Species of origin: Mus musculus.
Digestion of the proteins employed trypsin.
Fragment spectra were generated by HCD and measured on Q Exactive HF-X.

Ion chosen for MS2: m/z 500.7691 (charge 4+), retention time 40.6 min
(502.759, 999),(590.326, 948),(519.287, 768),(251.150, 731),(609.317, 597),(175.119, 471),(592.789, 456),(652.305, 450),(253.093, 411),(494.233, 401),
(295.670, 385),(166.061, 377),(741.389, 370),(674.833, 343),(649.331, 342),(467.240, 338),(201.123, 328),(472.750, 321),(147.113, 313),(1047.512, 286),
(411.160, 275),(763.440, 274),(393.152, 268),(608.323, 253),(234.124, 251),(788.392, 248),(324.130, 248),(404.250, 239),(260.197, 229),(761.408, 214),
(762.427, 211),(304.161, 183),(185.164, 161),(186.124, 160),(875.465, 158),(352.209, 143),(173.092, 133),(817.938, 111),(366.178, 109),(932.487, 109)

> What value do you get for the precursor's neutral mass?
Evaluating 4 × (m/z − 1.00728) gives 1999.047 Da.

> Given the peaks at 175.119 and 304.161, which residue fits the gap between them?
The residue matching the gap of 129.042 is glutamate (E), residue mass 129.043.

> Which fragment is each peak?
* 175.119 = y1 +R
* 304.161 = y2 +E
* 519.287 = y4 +SK
* 590.326 = y5 +A
* 295.670 = y5^2+
* 352.209 = y6^2+ +I
* 761.408 = y13^2+
* 817.938 = y14^2+ +L
* 875.465 = y15^2+ +D
* 251.150 = b2 +IH
* 366.178 = b3 +D
* 649.331 = b11^2+
* 741.389 = b13^2+ +IA
* 609.317 = b16^3+ +SKE
* 253.093 = internal HD

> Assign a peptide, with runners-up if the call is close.
#1 IHDLALRADYEIASKER (0.99)

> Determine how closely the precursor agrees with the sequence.
Calculated m/z: 500.7694; error: -0.7 ppm.